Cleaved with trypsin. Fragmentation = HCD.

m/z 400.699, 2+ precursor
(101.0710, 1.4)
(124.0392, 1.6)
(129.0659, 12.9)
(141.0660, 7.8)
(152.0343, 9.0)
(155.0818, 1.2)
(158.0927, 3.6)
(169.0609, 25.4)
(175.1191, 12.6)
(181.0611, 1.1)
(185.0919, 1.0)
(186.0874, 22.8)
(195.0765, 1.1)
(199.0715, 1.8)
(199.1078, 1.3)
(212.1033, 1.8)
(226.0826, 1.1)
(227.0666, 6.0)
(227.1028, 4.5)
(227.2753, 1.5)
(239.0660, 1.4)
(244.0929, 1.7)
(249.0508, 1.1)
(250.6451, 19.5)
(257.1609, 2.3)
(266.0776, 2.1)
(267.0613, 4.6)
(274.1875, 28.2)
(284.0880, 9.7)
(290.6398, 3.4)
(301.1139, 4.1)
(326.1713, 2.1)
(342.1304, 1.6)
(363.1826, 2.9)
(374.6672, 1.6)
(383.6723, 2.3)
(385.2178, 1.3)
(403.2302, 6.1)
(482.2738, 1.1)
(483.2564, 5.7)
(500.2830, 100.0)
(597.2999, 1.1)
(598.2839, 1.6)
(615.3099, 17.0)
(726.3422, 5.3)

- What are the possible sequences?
    GQDPEVR [99%]

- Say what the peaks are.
  imm. Q 101.0710 | a2 158.0927 | b2-NH3 169.0609 | y1 175.1191 | b2 186.0874 | int. PE-CO 199.1078 | int. PE 227.1028 | int. QD 244.0929 | y4 2+ 250.6451 | y2-NH3 257.1609 | y2 274.1875 | b3-NH3 284.0880 | b3 301.1139 | int. PEV 326.1713 | int. DPE 342.1304 | y6-H2O 2+ 363.1826 | y3-H2O 385.2178 | y3 403.2302 | y4-H2O 482.2738 | y4-NH3 483.2564 | y4 500.2830 | y5-H2O 597.2999 | y5-NH3 598.2839 | y5 615.3099 | y6-NH3 726.3422

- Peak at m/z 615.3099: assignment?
  The peak at m/z 615.3099 comes from y5, that is, the last 5 residues (DPEVR), charge 1+.

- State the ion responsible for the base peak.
  The peak at m/z 500.2830 is assigned to y4, which represents the last 4 residues (PEVR), charge 1+.

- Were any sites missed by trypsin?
  No missed cleavages.